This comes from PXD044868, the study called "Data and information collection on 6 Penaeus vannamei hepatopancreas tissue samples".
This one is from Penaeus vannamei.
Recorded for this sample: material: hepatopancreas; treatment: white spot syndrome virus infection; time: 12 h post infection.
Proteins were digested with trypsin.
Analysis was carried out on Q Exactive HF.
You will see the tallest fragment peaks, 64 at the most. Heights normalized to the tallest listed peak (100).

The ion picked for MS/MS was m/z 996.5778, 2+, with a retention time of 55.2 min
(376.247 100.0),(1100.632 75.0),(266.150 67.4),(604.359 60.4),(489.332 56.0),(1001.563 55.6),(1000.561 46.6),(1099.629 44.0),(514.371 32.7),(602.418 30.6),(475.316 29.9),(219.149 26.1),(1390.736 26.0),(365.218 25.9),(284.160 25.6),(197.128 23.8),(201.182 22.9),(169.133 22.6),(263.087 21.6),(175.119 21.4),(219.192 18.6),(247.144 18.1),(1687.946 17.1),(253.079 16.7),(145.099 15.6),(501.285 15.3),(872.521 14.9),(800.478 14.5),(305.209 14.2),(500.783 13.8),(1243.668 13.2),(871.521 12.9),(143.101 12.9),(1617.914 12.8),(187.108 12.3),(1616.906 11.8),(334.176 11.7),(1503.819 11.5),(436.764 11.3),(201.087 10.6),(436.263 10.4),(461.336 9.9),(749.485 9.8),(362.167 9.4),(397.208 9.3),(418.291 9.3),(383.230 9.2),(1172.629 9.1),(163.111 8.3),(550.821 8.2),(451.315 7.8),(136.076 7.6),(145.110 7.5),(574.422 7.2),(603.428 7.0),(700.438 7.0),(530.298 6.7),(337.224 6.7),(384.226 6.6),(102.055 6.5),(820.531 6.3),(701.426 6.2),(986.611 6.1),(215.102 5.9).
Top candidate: (+304.21)-ALIFANQTEADILLR
Probability correct: 0.99
Other possibilities: n/a
PTMs: an iTRAQ 8-plex tag on the N-terminus | Chemical formula: C83[13C]7H150N23[15N]O26 | Calculated monoisotopic mass: 1991.1358 Da | Precursor mass error: +2.6 ppm | Matched intensity: 29% | Cleavages seen: 8 of 14 | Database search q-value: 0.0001 | Source protein: NADH-cytochrome b5 reductase (C7M84_007951, A0A3R7M6V6) | Species: Penaeus vannamei | Measured neutral mass: 1991.141 Da | Specificity: one end was not made by the enzyme | Residues the ladder does not order: N6-E9, A10-D11
Annotated peaks:
m/z 376.25: b1
m/z 489.33: b2
m/z 514.37: y4
m/z 602.42: b3
m/z 1390.74: y12
m/z 175.12: y1
m/z 1243.67: y11
m/z 1617.91: y14 isotope
m/z 1616.91: y14
m/z 1503.82: y13
m/z 461.34: a2
m/z 749.49: b4
m/z 1172.63: y10
m/z 574.42: a3
m/z 700.44: y6
m/z 102.06: immonium E
m/z 820.53: b5